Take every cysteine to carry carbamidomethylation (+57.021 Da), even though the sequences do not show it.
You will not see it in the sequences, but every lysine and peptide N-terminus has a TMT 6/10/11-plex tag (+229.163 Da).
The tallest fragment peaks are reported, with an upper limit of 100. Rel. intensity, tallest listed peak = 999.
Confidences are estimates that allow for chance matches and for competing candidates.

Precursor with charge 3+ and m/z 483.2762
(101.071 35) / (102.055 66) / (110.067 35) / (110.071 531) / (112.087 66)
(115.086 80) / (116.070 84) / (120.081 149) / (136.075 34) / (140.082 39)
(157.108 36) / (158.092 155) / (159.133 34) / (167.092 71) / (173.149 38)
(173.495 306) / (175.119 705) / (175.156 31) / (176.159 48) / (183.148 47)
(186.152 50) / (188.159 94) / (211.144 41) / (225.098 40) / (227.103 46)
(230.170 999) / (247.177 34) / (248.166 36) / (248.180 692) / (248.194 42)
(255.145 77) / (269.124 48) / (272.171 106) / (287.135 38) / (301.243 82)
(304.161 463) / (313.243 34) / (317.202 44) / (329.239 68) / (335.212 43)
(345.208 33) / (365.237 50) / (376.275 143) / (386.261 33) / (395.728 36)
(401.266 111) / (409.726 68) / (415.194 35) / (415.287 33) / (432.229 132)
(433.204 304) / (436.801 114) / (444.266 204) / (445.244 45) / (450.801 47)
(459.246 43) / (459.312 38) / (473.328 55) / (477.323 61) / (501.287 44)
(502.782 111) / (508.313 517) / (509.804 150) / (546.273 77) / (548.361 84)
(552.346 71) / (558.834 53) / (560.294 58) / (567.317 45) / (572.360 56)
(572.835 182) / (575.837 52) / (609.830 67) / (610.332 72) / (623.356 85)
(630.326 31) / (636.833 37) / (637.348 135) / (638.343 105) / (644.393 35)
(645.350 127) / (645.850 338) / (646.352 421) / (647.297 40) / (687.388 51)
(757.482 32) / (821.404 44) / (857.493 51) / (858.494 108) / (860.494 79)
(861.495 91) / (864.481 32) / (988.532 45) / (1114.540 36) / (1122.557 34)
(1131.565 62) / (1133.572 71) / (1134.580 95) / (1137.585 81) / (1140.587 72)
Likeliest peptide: VDKVDEER [99%]
Theoretical neutral mass: 1446.8084 Da
Precursor error: -1.1 ppm
Bonds covered: 7 of 7
Observed mass: 1446.807 Da
Residues whose order the peaks leave open: none
Peak identities: cleaved tag = 230.170, y(1) = 175.119, b(5)++ = 508.313, y(2) = 304.161, y(3) = 433.204, b(2) = 444.266, b(6)++ = 572.835, y(1)-NH3 = 158.092, b(7)++ = 637.348, b(3)++ = 401.266, y(6)++ = 502.782, a(1) = 301.243, b(1) = 329.239, immonium E = 102.055, immonium R-NH3 = 112.087, y(7)++ = 560.294, int(DKV) = 572.360, int(DKVD) = 687.388, b(4)++ = 450.801, y(5) = 647.297, y(2)-NH3 = 287.135, y(1)-H2O = 157.108, y(3)-H2O = 415.194

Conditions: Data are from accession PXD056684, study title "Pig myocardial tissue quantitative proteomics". Source species: Sus scrofa domesticus. The study asks how low cumulative doses of doxorubicin affect the myocardium of pigs with pre-existing left ventricular pressure overload from aortic banding. Sixteen pigs were split into control, doxorubicin, banding and banding plus doxorubicin groups, and the heart tissue was analysed by TMT10plex quantitative proteomics, with groups mixed within each multiplex run. Conditions of this sample: strain: Large White; material: myocardial tissue. The protease here was trypsin. The spectra come from Orbitrap Fusion, and fragmentation was by HCD.